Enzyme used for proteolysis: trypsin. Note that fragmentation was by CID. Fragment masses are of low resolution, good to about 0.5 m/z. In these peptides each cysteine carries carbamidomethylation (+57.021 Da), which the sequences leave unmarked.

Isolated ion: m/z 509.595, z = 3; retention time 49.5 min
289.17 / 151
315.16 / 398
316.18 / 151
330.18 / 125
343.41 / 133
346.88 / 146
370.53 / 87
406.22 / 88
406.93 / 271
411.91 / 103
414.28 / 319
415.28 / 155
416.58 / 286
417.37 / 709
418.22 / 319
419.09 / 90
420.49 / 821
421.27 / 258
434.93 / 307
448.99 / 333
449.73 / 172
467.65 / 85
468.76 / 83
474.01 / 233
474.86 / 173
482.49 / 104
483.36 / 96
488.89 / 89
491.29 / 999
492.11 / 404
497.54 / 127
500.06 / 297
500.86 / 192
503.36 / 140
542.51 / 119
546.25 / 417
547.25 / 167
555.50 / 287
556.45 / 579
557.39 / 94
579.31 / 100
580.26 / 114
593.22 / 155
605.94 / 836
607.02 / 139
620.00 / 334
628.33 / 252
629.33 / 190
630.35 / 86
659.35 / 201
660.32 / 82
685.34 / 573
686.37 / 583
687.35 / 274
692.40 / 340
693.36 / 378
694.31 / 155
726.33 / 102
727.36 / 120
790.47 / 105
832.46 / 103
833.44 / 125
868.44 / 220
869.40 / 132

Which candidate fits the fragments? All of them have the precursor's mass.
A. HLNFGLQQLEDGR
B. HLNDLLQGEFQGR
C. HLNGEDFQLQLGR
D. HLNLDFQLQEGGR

The peptide is HLNLDFQLQEGGR (D). The number of matched b and y ions is 2 for A, 5 for B, 2 for C and 13 for D.

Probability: 99%
Peak labels:
m/z 289.17: y3
m/z 330.18: y6++
m/z 434.93: b7++
m/z 467.65: y8++
m/z 491.29: b8++
m/z 546.25: y5
m/z 547.25: y5 M+1
m/z 555.50: b9++
m/z 593.22: b5
m/z 620.00: b10++
m/z 659.35: y6
m/z 660.32: y6 M+1
m/z 868.44: b7
m/z 869.40: b7 M+1